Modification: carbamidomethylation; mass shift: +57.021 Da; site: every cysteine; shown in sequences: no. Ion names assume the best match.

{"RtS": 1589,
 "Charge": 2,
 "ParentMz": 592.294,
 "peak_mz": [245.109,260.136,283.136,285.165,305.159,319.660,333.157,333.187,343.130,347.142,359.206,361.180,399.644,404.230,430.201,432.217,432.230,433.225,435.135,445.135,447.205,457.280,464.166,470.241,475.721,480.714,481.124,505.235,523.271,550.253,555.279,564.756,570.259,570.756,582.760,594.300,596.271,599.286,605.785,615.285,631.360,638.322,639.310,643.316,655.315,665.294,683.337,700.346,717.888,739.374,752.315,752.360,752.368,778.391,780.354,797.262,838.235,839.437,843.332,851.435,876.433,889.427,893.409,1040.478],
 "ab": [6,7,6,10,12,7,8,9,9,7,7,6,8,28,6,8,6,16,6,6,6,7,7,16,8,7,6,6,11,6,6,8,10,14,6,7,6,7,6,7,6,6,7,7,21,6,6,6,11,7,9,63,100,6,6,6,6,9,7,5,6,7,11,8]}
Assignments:
* 470.241 = y4
* 655.315 = y7 +GGA
* 752.368 = y8 +P
* 851.435 = y9 +V
* 333.157 = b4
* 432.230 = b5 +V
* 643.316 = b8 +PGG
* 523.271 = y5-H2O
* 305.159 = a4
* 404.230 = a5
Match: AGGFVPGGASLHN (80%)
Measured neutral mass: 1182.573 Da

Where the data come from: Taxonomy: Caulobacter vibrioides NA1000. Enzyme: trypsin. Source instrument: timsTOF Pro.